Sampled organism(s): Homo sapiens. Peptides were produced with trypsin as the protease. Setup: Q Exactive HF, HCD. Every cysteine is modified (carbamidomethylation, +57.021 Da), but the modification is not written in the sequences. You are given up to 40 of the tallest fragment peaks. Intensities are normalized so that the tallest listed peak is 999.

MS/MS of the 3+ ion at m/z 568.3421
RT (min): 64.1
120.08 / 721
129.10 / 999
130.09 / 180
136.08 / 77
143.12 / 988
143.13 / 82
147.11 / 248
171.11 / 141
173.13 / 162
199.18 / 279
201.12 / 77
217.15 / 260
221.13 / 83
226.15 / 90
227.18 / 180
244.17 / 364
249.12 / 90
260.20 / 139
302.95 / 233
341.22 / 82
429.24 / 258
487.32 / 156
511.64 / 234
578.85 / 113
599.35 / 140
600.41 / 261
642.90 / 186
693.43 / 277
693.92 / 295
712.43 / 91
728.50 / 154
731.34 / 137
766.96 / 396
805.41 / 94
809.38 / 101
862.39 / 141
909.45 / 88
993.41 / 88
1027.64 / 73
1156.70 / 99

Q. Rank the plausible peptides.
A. GIFTKEDALKLVQLK (confidence 0.99)

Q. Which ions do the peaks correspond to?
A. 120.08: imm(F), 129.10: y1-H2O, 130.09: y1-NH3, 143.12: a2, 147.11: y1, 171.11: b2, 221.13: internal FT-CO, 244.17: y4++, 249.12: internal FT, 260.20: y2, 341.22: internal LVQ, 487.32: y4, 511.64: y13+++, 578.85: y10++, 600.41: y5, 642.90: y11++, 693.43: y12++, 728.50: y6, 766.96: y13++, 1027.64: y9, 1156.70: y10